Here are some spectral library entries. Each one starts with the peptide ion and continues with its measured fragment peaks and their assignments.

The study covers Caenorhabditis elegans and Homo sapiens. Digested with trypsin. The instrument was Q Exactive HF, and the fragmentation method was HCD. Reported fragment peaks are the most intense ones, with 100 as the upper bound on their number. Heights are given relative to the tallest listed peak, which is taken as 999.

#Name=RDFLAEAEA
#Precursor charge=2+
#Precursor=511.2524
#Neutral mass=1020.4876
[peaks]
72.081 = 231
74.061 = 66
84.045 = 348 <E-H2O immonium>
84.081 = 180
86.097 = 828 <L/I immonium>
88.040 = 36 <D immonium>
90.056 = 207 <y1>
101.071 = 149
102.048 = 38
102.055 = 900 <E immonium>
110.072 = 273
112.087 = 47 <R-NH3 immonium>
115.087 = 32
120.081 = 999 <F immonium>
127.087 = 35
129.066 = 110
129.102 = 205
130.050 = 64
130.087 = 140
132.081 = 69
136.076 = 460
138.055 = 33
141.102 = 43
143.118 = 57
147.113 = 184
155.081 = 143
156.077 = 255
157.134 = 35
158.093 = 32
159.077 = 46
159.092 = 58
159.113 = 43
169.061 = 47
169.097 = 49
171.113 = 108
173.092 = 268
173.129 = 53
175.119 = 182
183.076 = 99
183.113 = 119
183.150 = 60
185.092 = 48
185.165 = 37
186.091 = 88
187.070 = 35
187.087 = 87
187.108 = 53
197.129 = 46
199.108 = 41
199.179 = 37
201.087 = 917 <y2-H2O>
201.123 = 83
211.144 = 53
212.148 = 58
215.139 = 33
216.099 = 42
219.098 = 62 <y2>
233.129 = 57
233.165 = 31
242.150 = 56
244.166 = 40
249.124 = 471
249.154 = 38
260.138 = 127
260.197 = 36
269.161 = 97
272.132 = 44 <b2>
272.171 = 55
277.118 = 357
288.135 = 49
291.156 = 112
294.180 = 43
295.141 = 82
298.104 = 38
302.166 = 44 <b5^2>
313.150 = 176
343.208 = 32
366.686 = 38 <b6^2>
369.233 = 33
397.170 = 38
398.172 = 107
419.205 = 44 <b3>
426.235 = 80
471.267 = 69
484.252 = 66
493.279 = 45
504.296 = 57 <a4>
532.288 = 192 <b4>
575.330 = 99 <a5>
581.306 = 120
586.297 = 47 <b5-NH3>
592.348 = 43
603.326 = 335 <b5>
704.375 = 171 <a6>
715.339 = 45 <b6-NH3>
732.368 = 668 <b6>
775.407 = 163 <a7>
803.405 = 241 <b7>
904.456 = 64 <a8>
932.446 = 38 <b8>
Reliability: very strong, 99%

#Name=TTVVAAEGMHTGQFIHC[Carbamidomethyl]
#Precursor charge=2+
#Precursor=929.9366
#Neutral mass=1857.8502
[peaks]
129.103 = 190
130.087 = 137
136.062 = 152
136.076 = 211
147.113 = 107
152.056 = 175
156.077 = 57
169.133 = 127
171.113 = 101 <int. VA>
171.149 = 96 <int. VV-CO>
173.129 = 108 <int. TV-CO>
175.105 = 99 <a2>
175.120 = 197
179.049 = 126 <y1>
183.150 = 69
185.092 = 385 <b2-H2O>
186.091 = 62
195.088 = 64
197.128 = 84
198.088 = 62
199.145 = 71 <int. VV>
201.124 = 228 <int. TV>
203.103 = 358 <b2>
210.047 = 122
212.102 = 65
216.098 = 247
217.082 = 138
226.119 = 90
228.135 = 64
229.118 = 131
233.165 = 105 <int. FI-CO>
234.107 = 143
239.114 = 68 <int. HT>
240.097 = 144 <int. AEG-H2O>
244.094 = 58
244.164 = 80
254.161 = 84
258.109 = 96 <int. AEG>
261.160 = 70 <int. FI>
270.109 = 68
270.150 = 65
272.133 = 63
272.168 = 124
284.160 = 999 <b3-H2O>
293.110 = 69
298.098 = 88 <y2-H2O>
302.170 = 333 <b3>
316.107 = 821 <y2>
341.219 = 109 <int. VVAA>
355.197 = 129
362.131 = 80
401.241 = 134 <b4>
417.557 = 67
428.586 = 64
429.192 = 105 <y3>
436.260 = 73
454.262 = 140 <b5-H2O>
569.763 = 69
584.283 = 88
630.295 = 73
633.316 = 100
641.328 = 86
642.332 = 313
642.826 = 125
658.595 = 79
658.711 = 119
684.340 = 113
694.287 = 112 <y12^2>
699.859 = 83
729.812 = 91 <y13^2>
759.319 = 77
761.335 = 140 <y6>
790.372 = 77
862.383 = 205 <y7>
912.434 = 80
920.931 = 88 <p-H2O^2>
997.499 = 111
999.444 = 239 <y8>
1030.444 = 91
1069.580 = 77
1102.475 = 73
1143.523 = 77
1187.509 = 240 <y10>
1210.547 = 94
1280.564 = 91
1283.619 = 116 <b13>
1298.523 = 101 <y11-H2O>
1313.582 = 83
1316.554 = 165 <y11>
1387.583 = 268 <y12>
1397.721 = 115
1430.664 = 85 <b14>
1458.593 = 325
1459.624 = 170
1468.779 = 139
1557.696 = 116 <y14>
1625.811 = 104
Reliability: very strong, 99%